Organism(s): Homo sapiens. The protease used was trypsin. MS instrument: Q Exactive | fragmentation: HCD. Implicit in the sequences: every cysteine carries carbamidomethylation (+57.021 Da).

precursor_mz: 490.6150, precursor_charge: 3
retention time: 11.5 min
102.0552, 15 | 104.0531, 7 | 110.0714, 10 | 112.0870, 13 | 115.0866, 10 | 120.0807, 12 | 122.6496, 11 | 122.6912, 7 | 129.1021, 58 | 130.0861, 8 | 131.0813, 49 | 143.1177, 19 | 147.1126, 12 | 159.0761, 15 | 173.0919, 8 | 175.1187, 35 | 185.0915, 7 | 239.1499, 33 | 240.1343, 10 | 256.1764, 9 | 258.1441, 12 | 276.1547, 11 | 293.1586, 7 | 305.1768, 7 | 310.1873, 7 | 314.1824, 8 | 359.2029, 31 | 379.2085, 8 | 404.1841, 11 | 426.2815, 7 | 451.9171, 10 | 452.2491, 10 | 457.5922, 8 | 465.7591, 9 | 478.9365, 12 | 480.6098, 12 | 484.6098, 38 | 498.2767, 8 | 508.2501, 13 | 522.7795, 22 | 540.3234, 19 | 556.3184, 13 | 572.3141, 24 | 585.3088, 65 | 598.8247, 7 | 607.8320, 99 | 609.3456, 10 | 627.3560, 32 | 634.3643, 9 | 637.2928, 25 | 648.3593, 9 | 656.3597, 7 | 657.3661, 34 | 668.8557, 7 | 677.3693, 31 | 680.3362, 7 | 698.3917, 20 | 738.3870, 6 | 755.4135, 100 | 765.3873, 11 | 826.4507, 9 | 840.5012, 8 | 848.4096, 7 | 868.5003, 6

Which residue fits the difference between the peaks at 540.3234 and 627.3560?
A difference of 87.0326 is observed; it matches serine (S), residue mass 87.0320.

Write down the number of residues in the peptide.
Number of residues: 14.

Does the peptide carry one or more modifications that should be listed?
The answer is no.

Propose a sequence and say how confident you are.
#1 VRAVNSAGISRPSR [near certain, 99%]

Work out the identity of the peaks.
immonium R-NH3 at 112.0870; b2-NH3^2 at 120.0807; int. SA-CO at 131.0813; int. SA at 159.0761; y1 at 175.1187; int. PS at 185.0915; b2-NH3 at 239.1499; int. GIS-H2O at 240.1343; b2 at 256.1764; int. GIS at 258.1441; y5-NH3^2 at 293.1586; b6-H2O^2 at 305.1768; b3-NH3 at 310.1873; b6^2 at 314.1824; y3 at 359.2029; b4 at 426.2815; y13^3 at 457.5922; y9^2 at 465.7591; precursor-H2O^3 at 484.6098; y4-NH3 at 498.2767; y10^2 at 522.7795; b5 at 540.3234; b11^2 at 556.3184; y11^2 at 572.3141; y5-NH3 at 585.3088; y12-H2O^2 at 598.8247; y12^2 at 607.8320; b6-H2O at 609.3456; b6 at 627.3560; b13^2 at 648.3593; y13-NH3^2 at 677.3693; b7 at 698.3917; b8-NH3 at 738.3870; b8 at 755.4135; y8-NH3 at 826.4507; a9 at 840.5012; b9 at 868.5003